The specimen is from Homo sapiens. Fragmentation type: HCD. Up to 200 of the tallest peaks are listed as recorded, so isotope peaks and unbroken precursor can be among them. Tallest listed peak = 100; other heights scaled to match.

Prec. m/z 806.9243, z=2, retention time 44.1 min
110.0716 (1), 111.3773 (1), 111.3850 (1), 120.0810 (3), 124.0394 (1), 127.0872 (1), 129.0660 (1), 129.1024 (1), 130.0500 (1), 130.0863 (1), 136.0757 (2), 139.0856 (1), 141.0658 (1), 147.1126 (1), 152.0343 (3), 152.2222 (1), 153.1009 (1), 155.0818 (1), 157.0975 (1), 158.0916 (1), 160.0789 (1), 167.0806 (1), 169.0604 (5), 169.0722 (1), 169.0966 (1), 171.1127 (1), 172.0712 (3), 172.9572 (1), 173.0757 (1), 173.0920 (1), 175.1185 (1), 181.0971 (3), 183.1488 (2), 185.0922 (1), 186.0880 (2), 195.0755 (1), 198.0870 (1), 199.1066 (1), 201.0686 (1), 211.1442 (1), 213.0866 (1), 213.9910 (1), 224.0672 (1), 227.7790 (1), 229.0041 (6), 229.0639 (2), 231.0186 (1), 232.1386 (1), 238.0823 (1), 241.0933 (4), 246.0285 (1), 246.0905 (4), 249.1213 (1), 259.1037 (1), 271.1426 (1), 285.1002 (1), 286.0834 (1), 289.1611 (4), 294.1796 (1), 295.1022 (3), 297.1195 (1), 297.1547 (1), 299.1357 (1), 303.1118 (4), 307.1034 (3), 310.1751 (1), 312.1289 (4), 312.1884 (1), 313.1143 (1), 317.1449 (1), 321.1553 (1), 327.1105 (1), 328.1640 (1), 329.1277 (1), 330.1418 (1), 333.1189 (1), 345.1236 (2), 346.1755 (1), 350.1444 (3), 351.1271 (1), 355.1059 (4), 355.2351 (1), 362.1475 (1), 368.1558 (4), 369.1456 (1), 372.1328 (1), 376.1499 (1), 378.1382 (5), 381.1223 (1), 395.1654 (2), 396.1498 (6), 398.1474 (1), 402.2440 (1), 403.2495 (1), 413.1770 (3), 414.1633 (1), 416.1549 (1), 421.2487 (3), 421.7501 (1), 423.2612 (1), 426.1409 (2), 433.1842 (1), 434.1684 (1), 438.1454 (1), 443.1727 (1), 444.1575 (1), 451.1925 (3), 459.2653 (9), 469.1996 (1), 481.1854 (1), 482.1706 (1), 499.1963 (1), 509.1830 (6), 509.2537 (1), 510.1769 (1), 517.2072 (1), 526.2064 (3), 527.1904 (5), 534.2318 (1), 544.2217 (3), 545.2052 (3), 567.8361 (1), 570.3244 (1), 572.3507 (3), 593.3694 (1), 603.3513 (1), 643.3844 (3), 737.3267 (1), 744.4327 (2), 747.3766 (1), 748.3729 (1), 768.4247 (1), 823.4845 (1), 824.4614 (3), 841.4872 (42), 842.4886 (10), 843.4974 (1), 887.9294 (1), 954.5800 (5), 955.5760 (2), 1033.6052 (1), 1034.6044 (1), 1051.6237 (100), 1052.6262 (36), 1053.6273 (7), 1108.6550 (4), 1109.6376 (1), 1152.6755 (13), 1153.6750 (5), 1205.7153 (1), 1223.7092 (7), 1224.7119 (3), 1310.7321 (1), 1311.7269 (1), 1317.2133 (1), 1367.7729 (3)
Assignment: MNGSATPLPTALGLGGR (confident, 99%)
Modifications: none
Calculated monoisotopic mass: 1611.8403 Da
Mass error: -3.9 ppm
Protein: Interferon regulatory factor 2-binding protein 2 (IRF2BP2, Q7Z5L9)
Taxon: Homo sapiens
Precursor neutral mass: 1611.834 Da
Fragment ions: int(AT-18) = 155.0818 | y1-17 = 158.0916 | int(LG) = 171.1127 | int(NG) = 172.0712 | int(NG)+i = 173.0757 | int(AT) = 173.0920 | y1 = 175.1185 | int(TP-18) = 181.0971 | int(PL-28) = 183.1488 | int(TP) = 199.1066 | int(PL) = 211.1442 | b2-17 = 229.0639 | y2 = 232.1386 | int(NGS-18) = 241.0933 | b2 = 246.0905 | int(NGS) = 259.1037 | b3-18 = 285.1002 | b3-17 = 286.0834 | y3 = 289.1611 | b3 = 303.1118 | int(GSAT) = 317.1449 | int(NGSA) = 330.1418 | int(ALGL) = 355.2351 | b4-18 = 372.1328 | y4 = 402.2440 | y9^2 = 421.2487 | y9^2+i = 421.7501 | b5-18 = 443.1727 | b5-17 = 444.1575 | y5 = 459.2653 | b6-18 = 544.2217 | b6-17 = 545.2052 | y12-18^2 = 567.8361 | y6 = 572.3507 | y13-18^2 = 603.3513 | y7 = 643.3844 | y8 = 744.4327 | y9-18 = 823.4845 | y9-17 = 824.4614 | y9 = 841.4872 | y9+i = 842.4886 | y9+2i = 843.4974 | y10 = 954.5800 | y10+i = 955.5760 | y11-18 = 1033.6052 | y11-17 = 1034.6044 | y11 = 1051.6237 | y11+i = 1052.6262 | y11+2i = 1053.6273 | y12 = 1152.6755 | y12+i = 1153.6750 | y13 = 1223.7092 | y13+i = 1224.7119 | y14 = 1310.7321 | y14+i = 1311.7269 | y15 = 1367.7729